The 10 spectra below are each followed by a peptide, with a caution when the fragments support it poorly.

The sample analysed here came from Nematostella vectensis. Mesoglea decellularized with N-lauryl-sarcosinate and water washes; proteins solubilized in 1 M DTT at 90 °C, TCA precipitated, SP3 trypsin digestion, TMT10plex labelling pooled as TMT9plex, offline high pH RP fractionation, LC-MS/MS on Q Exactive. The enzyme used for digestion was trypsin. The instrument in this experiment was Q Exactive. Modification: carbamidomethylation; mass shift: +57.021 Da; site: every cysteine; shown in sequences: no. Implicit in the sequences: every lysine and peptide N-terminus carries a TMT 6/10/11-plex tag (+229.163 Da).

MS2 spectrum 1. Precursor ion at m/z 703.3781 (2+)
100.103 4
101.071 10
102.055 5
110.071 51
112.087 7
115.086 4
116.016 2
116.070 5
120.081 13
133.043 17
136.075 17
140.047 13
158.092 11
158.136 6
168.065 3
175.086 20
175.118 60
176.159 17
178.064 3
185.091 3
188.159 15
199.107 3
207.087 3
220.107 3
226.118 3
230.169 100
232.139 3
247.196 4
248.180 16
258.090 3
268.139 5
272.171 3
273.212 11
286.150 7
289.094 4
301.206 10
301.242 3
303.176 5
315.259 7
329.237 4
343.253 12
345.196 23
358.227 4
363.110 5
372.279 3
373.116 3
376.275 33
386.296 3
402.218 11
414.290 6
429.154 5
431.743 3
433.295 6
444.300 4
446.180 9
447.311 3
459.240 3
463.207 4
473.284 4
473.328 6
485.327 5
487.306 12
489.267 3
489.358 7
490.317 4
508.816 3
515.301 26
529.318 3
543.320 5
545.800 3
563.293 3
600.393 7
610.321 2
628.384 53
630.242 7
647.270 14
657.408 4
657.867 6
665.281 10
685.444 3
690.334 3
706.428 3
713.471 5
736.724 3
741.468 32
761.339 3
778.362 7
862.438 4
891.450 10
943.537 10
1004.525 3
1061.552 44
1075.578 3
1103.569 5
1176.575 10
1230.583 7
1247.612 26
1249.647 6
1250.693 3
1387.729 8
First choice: DGLLLW(ox)CQR (probable, 90%)
Cleavages seen: 8 of 8
Source protein: Alpha actinin (NEMVEDRAFT_v1g206855, A7S4X0)
Location: 144-152
Precursor neutral mass: 1404.742 Da
Explained peaks: 175.118 y_1, 303.176 y_2, 463.207 y_3, 665.281 y_4, 778.362 y_5, 891.450 y_6, 1004.525 y_7, 1061.552 y_8, 345.196 b_1, 402.218 b_2, 515.301 b_3, 628.384 b_4, 741.468 b_5, 943.537 b_6, 1103.569 b_7, 158.092 y_1-NH3, 286.150 y_2-NH3, 446.180 y_3-NH3, 647.270 y_4-H2O, 761.339 y_5-NH3, 487.306 a_3, 600.393 a_4, 713.471 a_5, 1075.578 a_7, 101.071 imm(Q), 112.087 imm(R-NH3), 133.043 imm(C(cam)), 230.169 intact tag

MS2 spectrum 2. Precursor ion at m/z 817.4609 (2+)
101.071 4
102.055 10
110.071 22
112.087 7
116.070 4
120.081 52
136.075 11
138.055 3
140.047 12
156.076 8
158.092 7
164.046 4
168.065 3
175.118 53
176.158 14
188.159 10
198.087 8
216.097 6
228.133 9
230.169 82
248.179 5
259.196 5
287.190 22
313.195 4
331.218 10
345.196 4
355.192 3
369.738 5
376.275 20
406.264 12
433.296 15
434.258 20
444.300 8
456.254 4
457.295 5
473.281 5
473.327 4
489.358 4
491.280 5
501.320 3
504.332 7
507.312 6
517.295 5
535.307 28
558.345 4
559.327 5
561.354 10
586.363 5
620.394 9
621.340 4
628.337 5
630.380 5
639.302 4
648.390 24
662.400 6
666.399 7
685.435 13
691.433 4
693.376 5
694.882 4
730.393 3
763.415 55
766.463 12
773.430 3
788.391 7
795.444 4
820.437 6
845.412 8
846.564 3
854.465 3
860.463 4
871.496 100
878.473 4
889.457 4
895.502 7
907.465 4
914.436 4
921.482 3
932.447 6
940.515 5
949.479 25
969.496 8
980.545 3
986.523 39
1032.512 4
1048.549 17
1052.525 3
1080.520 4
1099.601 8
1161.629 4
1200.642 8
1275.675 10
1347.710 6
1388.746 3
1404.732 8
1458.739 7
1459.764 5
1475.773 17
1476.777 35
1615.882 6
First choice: GFTIN(deam)GEVLNLAR (secure, 99%)
Cleavages seen: 12 of 12
Precursor neutral mass: 1632.907 Da
Explained peaks: 175.118 y_1, 473.281 y_4, 586.363 y_5, 685.435 y_6, 871.496 y_8, 986.523 y_9, 1099.601 y_10, 1200.642 y_11, 1347.710 y_12, 287.190 b_1, 434.258 b_2, 535.307 b_3, 648.390 b_4, 763.415 b_5, 820.437 b_6, 949.479 b_7, 1048.549 b_8, 1161.629 b_9, 1275.675 b_10, 1388.746 b_11, 158.092 y_1-NH3, 456.254 y_4-NH3, 854.465 y_8-NH3, 969.496 y_9-NH3, 517.295 b_3-H2O, 630.380 b_4-H2O, 932.447 b_7-NH3, 259.196 a_1, 406.264 a_2, 507.312 a_3, 620.394 a_4, 921.482 a_7, 228.133 int LN, 102.055 imm(E), 112.087 imm(R-NH3), 120.081 imm(F), 230.169 intact tag

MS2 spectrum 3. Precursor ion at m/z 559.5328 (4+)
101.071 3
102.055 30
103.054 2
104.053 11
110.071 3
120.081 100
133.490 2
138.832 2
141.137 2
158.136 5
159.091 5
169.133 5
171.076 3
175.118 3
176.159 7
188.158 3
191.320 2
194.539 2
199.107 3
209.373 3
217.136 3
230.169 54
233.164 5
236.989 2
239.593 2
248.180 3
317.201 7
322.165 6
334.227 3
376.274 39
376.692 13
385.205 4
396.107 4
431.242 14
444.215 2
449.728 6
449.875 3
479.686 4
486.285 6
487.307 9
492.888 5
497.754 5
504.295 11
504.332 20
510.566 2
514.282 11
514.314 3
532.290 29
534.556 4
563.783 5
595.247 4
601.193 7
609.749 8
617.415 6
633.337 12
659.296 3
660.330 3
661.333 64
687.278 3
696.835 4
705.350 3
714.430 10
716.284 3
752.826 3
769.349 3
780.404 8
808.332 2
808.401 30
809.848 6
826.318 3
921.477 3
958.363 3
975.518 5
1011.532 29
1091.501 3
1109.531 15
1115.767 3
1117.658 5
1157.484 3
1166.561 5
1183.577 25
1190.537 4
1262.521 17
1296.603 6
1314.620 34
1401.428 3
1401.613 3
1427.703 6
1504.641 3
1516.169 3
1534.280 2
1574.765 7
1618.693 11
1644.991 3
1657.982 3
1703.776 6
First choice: SNTEFLMGDIENLQK and a potassium ion in place of a proton (+37.956 Da), position not fixed by the fragments (probable, 90%)
Source protein: Arsenite methyltransferase (NEMVEDRAFT_v1g98842, A7RZM6)
Location: 124-138
Precursor neutral mass: 2234.102 Da
Explained peaks: 376.274 y_1, 504.332 y_2, 617.415 y_3, 563.783 y_7^2+, 1183.577 y_8, 1314.620 y_9, 1427.703 y_10, 1574.765 y_11, 317.201 b_1, 431.242 b_2, 532.290 b_3, 661.333 b_4, 808.401 b_5, 921.477 b_6, 1109.531 b_8, 1262.521 b_9, 1504.641 b_11, 1618.693 b_12, 487.307 y_2-NH3, 714.430 y_4-NH3, 1166.561 y_8-NH3, 1296.603 y_9-H2O, 705.350 y_10-H2O^2+, 514.282 b_3-H2O, 504.295 a_3, 633.337 a_4, 780.404 a_5, 101.071 imm(Q), 102.055 imm(E), 104.053 imm(M), 120.081 imm(F), 230.169 intact tag

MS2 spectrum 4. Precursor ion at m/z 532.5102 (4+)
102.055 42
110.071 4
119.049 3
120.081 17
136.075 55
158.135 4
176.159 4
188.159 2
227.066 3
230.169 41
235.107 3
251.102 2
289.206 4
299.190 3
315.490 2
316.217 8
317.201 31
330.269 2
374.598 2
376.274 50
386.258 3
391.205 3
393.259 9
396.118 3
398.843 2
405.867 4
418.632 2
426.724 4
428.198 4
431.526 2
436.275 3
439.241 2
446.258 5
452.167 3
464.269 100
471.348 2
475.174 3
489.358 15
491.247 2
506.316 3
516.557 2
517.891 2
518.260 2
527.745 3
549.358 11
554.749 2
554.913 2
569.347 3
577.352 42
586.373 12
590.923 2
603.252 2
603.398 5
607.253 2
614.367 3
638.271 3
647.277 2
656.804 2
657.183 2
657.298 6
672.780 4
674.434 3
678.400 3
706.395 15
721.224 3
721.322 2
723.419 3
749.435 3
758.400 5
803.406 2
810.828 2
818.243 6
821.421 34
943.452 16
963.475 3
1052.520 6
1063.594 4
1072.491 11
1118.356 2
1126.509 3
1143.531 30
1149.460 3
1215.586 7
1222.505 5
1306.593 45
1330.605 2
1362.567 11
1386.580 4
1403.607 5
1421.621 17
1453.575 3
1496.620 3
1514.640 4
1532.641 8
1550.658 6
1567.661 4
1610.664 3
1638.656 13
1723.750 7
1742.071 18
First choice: SFLEDYAEACANLK plus a calcium ion in place of two protons (+37.947 Da), site not determined (probable, 90%)
Source protein: CS domain-containing protein (NEMVEDRAFT_v1g245344, A7SHP9)
Location: 455-468
Precursor neutral mass: 2126.012 Da
Explained peaks: 376.274 y_1, 489.358 y_2, 603.398 y_3, 674.434 y_4, 1072.491 y_7, 1143.531 y_8, 1306.593 y_9, 1421.621 y_10, 1550.658 y_11, 317.201 b_1, 464.269 b_2, 577.352 b_3, 706.395 b_4, 821.421 b_5, 1222.505 b_8, 1453.575 b_10, 1638.656 b_12, 471.348 y_2-H2O, 586.373 y_3-NH3, 527.745 y_7-H2O^2+, 1126.509 y_8-NH3, 1403.607 y_10-H2O, 1532.641 y_11-H2O, 446.258 b_2-H2O, 803.406 b_5-H2O, 289.206 a_1, 436.275 a_2, 549.358 a_3, 678.400 a_4, 1610.664 a_12, 235.107 int YA, 102.055 imm(E), 120.081 imm(F), 136.075 imm(Y), 230.169 intact tag

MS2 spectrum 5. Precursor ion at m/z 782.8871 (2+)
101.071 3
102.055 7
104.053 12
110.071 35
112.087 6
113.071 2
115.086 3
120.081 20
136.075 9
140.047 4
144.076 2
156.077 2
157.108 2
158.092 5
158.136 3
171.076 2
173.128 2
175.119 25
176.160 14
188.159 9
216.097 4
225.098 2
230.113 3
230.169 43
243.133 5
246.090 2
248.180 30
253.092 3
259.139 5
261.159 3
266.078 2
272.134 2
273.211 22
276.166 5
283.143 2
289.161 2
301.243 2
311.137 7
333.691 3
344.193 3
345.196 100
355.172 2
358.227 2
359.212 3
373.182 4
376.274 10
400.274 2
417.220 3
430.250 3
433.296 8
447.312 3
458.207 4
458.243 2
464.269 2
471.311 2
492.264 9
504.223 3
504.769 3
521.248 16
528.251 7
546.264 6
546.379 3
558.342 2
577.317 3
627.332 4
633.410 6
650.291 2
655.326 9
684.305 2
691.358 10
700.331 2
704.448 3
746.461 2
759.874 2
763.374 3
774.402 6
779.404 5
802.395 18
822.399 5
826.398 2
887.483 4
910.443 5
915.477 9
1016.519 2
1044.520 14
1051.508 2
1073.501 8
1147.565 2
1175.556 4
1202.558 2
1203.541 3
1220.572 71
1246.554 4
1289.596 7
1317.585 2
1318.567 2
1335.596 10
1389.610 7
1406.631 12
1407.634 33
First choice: N(deam)FYFLEMNTR (secure, 99%)
Cleavages seen: 9 of 9
Source protein: Propionyl-CoA carboxylase alpha chain, mitochondrial (NEMVEDRAFT_v1g171935, A7SLP5)
Location: 319-328
Precursor neutral mass: 1563.760 Da
Explained peaks: 175.119 y_1, 276.166 y_2, 521.248 y_4, 650.291 y_5, 763.374 y_6, 910.443 y_7, 1073.501 y_8, 1220.572 y_9, 345.196 b_1, 492.264 b_2, 655.326 b_3, 802.395 b_4, 915.477 b_5, 1044.520 b_6, 1175.556 b_7, 1289.596 b_8, 157.108 y_1-H2O, 158.092 y_1-NH3, 259.139 y_2-NH3, 373.182 y_3-NH3, 504.223 y_4-NH3, 528.251 y_8-H2O^2+, 1202.558 y_9-H2O, 1203.541 y_9-NH3, 464.269 a_2, 627.332 a_3, 774.402 a_4, 887.483 a_5, 1016.519 a_6, 1147.565 a_7, 216.097 int NT, 243.133 int LE, 246.090 int MN, 261.159 int FL, 283.143 int FY-CO, 311.137 int FY, 458.207 int FYF, 102.055 imm(E), 104.053 imm(M), 112.087 imm(R-NH3), 120.081 imm(F), 136.075 imm(Y), 230.169 intact tag

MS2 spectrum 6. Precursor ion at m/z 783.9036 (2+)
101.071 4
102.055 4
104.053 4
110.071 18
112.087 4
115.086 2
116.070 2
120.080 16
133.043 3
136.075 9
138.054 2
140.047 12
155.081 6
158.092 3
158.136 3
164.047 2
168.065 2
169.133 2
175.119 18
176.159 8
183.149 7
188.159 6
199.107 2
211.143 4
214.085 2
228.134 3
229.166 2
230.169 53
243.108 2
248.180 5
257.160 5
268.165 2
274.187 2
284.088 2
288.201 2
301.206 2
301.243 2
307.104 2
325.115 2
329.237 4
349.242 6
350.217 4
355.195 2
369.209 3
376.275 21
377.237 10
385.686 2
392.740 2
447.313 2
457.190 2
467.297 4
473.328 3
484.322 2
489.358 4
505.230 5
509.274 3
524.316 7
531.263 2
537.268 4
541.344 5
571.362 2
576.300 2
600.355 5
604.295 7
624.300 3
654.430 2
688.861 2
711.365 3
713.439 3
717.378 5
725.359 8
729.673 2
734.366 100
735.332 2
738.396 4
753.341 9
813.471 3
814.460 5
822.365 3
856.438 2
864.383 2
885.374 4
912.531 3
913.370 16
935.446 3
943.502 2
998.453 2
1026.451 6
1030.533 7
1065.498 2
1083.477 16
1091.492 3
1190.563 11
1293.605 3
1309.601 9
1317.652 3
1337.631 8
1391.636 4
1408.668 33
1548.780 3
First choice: FCSQ(deam)CIGPIRV (secure, 99%)
Cleavages seen: 9 of 10
Source protein: ShKT domain-containing protein (NEMVEDRAFT_v1g241092, A7RW24)
Location: 121-131
Precursor neutral mass: 1565.793 Da
Explained peaks: 274.187 y_2, 484.322 y_4, 541.344 y_5, 654.430 y_6, 814.460 y_7, 943.502 y_8, 1030.533 y_9, 1190.563 y_10, 377.237 b_1, 537.268 b_2, 624.300 b_3, 753.341 b_4, 913.370 b_5, 1026.451 b_6, 1083.477 b_7, 1293.605 b_9, 725.359 b_10^2+, 257.160 y_2-NH3, 467.297 y_4-NH3, 524.316 y_5-NH3, 735.332 b_4-H2O, 349.242 a_1, 509.274 a_2, 885.374 a_5, 268.165 int IGP, 112.087 imm(R-NH3), 120.080 imm(F), 133.043 imm(C(cam)), 230.169 intact tag

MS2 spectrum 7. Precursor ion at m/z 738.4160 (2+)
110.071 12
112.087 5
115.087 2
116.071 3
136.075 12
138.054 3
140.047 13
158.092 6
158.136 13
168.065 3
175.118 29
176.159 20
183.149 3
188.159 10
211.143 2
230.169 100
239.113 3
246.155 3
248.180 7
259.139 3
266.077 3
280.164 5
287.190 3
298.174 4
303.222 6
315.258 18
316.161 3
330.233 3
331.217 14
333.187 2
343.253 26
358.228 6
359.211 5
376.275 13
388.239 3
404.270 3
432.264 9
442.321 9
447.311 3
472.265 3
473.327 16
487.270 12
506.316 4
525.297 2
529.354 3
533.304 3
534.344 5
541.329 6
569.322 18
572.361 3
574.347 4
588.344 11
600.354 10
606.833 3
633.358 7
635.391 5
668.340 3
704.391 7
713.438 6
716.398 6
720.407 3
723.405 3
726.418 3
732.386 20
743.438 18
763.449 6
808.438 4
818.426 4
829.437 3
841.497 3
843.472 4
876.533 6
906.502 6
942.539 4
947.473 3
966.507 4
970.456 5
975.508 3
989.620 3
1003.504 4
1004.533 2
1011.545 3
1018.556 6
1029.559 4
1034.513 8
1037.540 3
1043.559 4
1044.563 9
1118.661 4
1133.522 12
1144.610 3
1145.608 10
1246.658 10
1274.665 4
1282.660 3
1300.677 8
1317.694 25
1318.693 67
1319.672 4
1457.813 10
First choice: TTHYPISISAR as its M+1 isotope (secure, 99%)
Cleavages seen: 10 of 10
Source protein: Complement component C3 (NvC3-1, B9X080)
Location: 244-254
Precursor neutral mass: 1474.817 Da (M+1 peak)
Explained peaks: 175.118 y_1, 246.155 y_2, 333.187 y_3, 533.304 y_5, 743.438 y_7, 906.502 y_8, 1043.559 y_9, 1144.610 y_10, 331.217 b_1, 432.264 b_2, 569.322 b_3, 732.386 b_4, 829.437 b_5, 1029.559 b_7, 158.092 y_1-NH3, 316.161 y_3-NH3, 726.418 y_7-NH3, 1011.545 b_7-H2O, 303.222 a_1, 404.270 a_2, 541.329 a_3, 704.391 a_4, 280.164 int PIS-H2O, 298.174 int PIS, 110.071 imm(H), 112.087 imm(R-NH3), 136.075 imm(Y), 230.169 intact tag, 1044.563 y_9 isotope, 1145.608 y_10 isotope

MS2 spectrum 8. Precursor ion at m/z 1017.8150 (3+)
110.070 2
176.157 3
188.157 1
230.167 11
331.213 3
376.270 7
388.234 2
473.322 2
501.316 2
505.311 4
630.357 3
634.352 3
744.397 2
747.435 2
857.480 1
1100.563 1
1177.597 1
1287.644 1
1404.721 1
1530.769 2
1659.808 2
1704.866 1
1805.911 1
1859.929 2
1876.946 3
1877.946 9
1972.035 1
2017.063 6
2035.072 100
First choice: ALLQDQDDLGHMLM(ox)SWEDSGGMK (outside chance, 20%); ALLQDQDDLGHM(ox)LMSWEDSGGMK (outside chance, 15%); ALLQDQDDLGHMLMSWEDSGGM(ox)K (outside chance, 15%); ALLQDQDDLGHMLMSW(ox)EDSGGMK (outside chance, 5%)
Precursor neutral mass: 3050.423 Da
Explained peaks, taking the likeliest candidate: 376.270 y_1, 110.070 imm(H)

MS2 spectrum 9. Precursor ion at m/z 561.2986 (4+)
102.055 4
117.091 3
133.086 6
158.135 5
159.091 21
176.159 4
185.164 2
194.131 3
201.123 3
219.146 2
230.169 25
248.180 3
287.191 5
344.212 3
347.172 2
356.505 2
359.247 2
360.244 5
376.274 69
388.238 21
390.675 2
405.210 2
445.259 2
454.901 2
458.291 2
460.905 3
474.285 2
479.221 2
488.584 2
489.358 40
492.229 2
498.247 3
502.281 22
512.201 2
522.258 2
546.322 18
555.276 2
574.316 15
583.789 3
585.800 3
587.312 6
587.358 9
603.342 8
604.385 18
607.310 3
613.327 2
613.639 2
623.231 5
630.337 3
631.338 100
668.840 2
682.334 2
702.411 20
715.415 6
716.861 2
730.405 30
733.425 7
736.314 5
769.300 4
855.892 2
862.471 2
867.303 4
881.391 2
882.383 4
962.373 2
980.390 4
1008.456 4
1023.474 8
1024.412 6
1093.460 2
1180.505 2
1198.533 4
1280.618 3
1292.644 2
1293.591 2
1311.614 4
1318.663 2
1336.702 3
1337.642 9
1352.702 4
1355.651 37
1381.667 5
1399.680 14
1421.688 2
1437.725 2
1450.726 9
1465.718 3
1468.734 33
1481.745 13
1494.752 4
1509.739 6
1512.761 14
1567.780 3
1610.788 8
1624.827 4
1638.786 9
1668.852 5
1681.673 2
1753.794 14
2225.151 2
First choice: GTWGVIGEVLTEEDLK with a calcium ion in place of two protons (+37.947 Da) (unlocalised) (probable, 90%)
Source protein: Programmed cell death protein 4 (NEMVEDRAFT_v1g233387, A7SMV1)
Location: 93-108
Precursor neutral mass: 2241.165 Da
Explained peaks: 376.274 y_1, 489.358 y_2, 604.385 y_3, 733.425 y_4, 862.471 y_5, 1399.680 y_10, 1512.761 y_11, 1668.852 y_13, 287.191 b_1, 388.238 b_2, 574.316 b_3, 631.338 b_4, 730.405 b_5, 1509.739 b_12, 1638.786 b_13, 1753.794 b_14, 359.247 y_1-NH3, 587.358 y_3-NH3, 715.415 y_4-H2O, 1381.667 y_10-H2O, 1494.752 y_11-H2O, 613.327 b_4-H2O, 360.244 a_2, 546.322 a_3, 603.342 a_4, 702.411 a_5, 1481.745 a_12, 1610.788 a_13, 102.055 imm(E), 159.091 imm(W), 230.169 intact tag

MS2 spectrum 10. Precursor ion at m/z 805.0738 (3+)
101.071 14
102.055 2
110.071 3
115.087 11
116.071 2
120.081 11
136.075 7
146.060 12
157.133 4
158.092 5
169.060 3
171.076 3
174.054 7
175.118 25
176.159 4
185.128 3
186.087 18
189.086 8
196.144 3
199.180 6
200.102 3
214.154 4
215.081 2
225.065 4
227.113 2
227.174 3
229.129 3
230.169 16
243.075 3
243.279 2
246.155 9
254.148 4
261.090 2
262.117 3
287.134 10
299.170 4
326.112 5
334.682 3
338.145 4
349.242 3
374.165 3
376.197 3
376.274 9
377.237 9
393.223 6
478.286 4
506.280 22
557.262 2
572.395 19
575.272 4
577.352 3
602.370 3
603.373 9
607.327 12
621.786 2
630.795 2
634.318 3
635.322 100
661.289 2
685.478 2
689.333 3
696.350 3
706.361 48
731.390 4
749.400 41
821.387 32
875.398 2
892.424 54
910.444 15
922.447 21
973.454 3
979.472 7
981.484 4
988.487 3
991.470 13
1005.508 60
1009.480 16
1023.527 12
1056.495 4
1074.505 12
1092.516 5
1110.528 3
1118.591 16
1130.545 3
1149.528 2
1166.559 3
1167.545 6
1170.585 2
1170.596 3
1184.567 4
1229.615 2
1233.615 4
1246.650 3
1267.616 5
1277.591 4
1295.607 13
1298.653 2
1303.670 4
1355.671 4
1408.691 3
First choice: FEEPW(kyn)STGQILADAQNFAR (probable, 85%)
Cleavages seen: 15 of 18
Source protein: Cytosol aminopeptidase (NEMVEDRAFT_v1g247890, A7SX56)
Location: 197-215
Precursor neutral mass: 2412.200 Da
Explained peaks: 175.118 y_1, 246.155 y_2, 393.223 y_3, 706.361 y_6, 821.387 y_7, 892.424 y_8, 1005.508 y_9, 1118.591 y_10, 1246.650 y_11, 1303.670 y_12, 377.237 b_1, 506.280 b_2, 635.322 b_3, 922.447 b_5, 1009.480 b_6, 1110.528 b_7, 1167.545 b_8, 1295.607 b_9, 1408.691 b_10, 158.092 y_1-NH3, 229.129 y_2-NH3, 376.197 y_3-NH3, 689.333 y_6-NH3, 875.398 y_8-NH3, 988.487 y_9-NH3, 1229.615 y_11-NH3, 991.470 b_6-H2O, 1092.516 b_7-H2O, 1149.528 b_8-H2O, 1277.591 b_9-H2O, 349.242 a_1, 478.286 a_2, 607.327 a_3, 981.484 a_6, 1267.616 a_9, 157.133 int LA-CO, 171.076 int ST-H2O, 185.128 int LA, 186.087 int GQ, 189.086 int ST, 199.180 int IL-CO, 200.102 int AQ, 227.174 int IL, 262.117 int NF, 287.134 int TGQ, 299.170 int GQI, 374.165 int STGQ, 661.289 int PW(kyn)STGQ, 101.071 imm(Q), 102.055 imm(E), 120.081 imm(F), 230.169 intact tag